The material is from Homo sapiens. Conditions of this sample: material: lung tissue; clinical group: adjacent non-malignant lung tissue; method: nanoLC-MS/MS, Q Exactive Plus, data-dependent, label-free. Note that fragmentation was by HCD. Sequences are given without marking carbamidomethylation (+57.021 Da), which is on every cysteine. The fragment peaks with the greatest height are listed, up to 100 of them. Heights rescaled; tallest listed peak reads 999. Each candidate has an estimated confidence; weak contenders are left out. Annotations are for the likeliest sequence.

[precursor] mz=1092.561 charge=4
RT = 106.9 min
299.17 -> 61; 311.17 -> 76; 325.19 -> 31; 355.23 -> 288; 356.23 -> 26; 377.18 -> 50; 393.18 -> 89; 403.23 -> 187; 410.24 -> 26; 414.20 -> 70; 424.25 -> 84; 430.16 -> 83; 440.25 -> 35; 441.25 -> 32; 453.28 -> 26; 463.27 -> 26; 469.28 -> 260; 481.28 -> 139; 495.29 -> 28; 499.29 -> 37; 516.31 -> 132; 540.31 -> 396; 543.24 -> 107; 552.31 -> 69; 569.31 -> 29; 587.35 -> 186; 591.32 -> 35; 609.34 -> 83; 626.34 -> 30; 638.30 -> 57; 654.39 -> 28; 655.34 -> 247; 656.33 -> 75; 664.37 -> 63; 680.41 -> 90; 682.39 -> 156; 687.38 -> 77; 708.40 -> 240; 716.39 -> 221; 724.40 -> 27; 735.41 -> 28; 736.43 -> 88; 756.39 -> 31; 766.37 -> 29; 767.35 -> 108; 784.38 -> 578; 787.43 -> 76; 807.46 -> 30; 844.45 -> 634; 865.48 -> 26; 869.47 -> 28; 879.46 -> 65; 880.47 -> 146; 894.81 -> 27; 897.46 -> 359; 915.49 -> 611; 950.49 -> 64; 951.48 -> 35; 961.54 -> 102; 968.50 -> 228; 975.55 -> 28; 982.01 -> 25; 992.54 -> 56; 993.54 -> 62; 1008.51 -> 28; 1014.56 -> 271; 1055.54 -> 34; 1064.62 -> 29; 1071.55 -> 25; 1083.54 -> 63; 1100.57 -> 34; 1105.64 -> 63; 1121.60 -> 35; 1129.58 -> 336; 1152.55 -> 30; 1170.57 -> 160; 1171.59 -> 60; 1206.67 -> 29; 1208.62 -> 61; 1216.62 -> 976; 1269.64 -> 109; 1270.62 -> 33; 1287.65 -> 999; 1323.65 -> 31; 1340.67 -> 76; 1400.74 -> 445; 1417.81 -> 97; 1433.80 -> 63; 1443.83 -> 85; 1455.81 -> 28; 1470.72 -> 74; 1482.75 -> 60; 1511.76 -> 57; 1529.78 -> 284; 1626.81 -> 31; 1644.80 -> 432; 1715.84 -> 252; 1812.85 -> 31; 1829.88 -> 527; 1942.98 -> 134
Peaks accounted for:
| m/z | ion |
|---|---|
| 403.23 | y3 +LDR |
| 516.31 | y4 +L |
| 587.35 | y5 +A |
| 716.39 | y6 +E |
| 787.43 | y7 +A |
| 844.45 | y8 +G |
| 915.49 | y9 +A |
| 1014.56 | y10 +V |
| 1129.58 | y11 +D |
| 1216.62 | y12 +S |
| 1287.65 | y13 +A |
| 1400.74 | y14 +L |
| 1529.78 | y15 +E |
| 1644.80 | y16 +D |
| 1715.84 | y17 +A |
| 1829.88 | y18 +N |
| 1942.98 | y19 +I |
| 499.29 | y4-NH3 |
| 1270.62 | y13-NH3 |
| 1511.76 | y15-H2O |
| 756.39 | y15-H2O²⁺ |
| 1812.85 | y18-NH3 |
| 1055.54 | y21-NH3²⁺ |
| 299.17 | internal-INA |
| 414.20 | internal-INAD |
| 430.16 | internal-NADE |
Putative peptide: QRFLADFRDLTSWVTEM(ox)KALINADELASDVAGAEALLDR
How sure: 0.90
Molecular formula: C191H304N52O63S; Intensity explained: 53%; Precursor neutral mass: 4366.215 Da; Residues whose order the peaks leave open: Q1-L20, L37-R39